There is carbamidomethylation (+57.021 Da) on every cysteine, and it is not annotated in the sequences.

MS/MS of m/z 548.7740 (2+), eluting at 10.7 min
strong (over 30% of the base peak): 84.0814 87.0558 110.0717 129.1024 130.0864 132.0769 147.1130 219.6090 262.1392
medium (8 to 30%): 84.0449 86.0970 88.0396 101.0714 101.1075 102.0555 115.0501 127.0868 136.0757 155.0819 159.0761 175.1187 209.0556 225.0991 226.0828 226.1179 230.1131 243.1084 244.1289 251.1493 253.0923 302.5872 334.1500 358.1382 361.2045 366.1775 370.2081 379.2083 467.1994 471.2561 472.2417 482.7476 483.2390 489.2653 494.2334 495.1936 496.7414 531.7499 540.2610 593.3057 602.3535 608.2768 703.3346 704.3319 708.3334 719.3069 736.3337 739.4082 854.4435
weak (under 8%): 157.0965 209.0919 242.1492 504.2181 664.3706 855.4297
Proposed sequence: NQDHLQVDK, near certain, 99%
PTMs: none
Formula: C45H73N15O17
Calculated monoisotopic mass: 1095.5309 Da
Explained intensity: 66%
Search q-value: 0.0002
Neutral mass: 1095.533 Da
Order not shown by the fragments: N1-Q2
Matched peaks: 129.1024 is y1-H2O+, 84.0814 is immonium K-NH3, 110.0717 is immonium H, 147.1130 is y1+, 130.0864 is y1-NH3+, 262.1392 is y2+, 87.0558 is a1+, 361.2045 is y3+, 84.0449 is immonium Q-NH3, 602.3535 is y5+, 226.0828 is b2-NH3+, 86.0970 is immonium L/I, 608.2768 is b5+, 243.1084 is b2+, 736.3337 is b6+, 489.2653 is y4+, 88.0396 is immonium D, 494.2334 is int. QDHL, 253.0923 is int. DH, 739.4082 is y6+, 483.2390 is y8-NH3++, 101.0714 is immonium Q, 472.2417 is y4-NH3+, 540.2610 is p-NH3++, 495.1936 is b4+, 370.2081 is y6++, 366.1775 is int. DHL, 244.1289 is y2-H2O+, 482.7476 is y8-H2O++, 225.0991 is b2-H2O+, 251.1493 is int. HL, 358.1382 is b3+, 467.1994 is a4+, 101.1075 is immonium K, 471.2561 is y4-H2O+, 719.3069 is b6-NH3+, 379.2083 is int. HLQ, 242.1492 is int. LQ

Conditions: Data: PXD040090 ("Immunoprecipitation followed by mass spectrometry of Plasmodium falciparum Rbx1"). Source species: Plasmodium falciparum 3D7. Proteolytic enzyme: trypsin. Note that the data were acquired on Q Exactive HF with HCD fragmentation.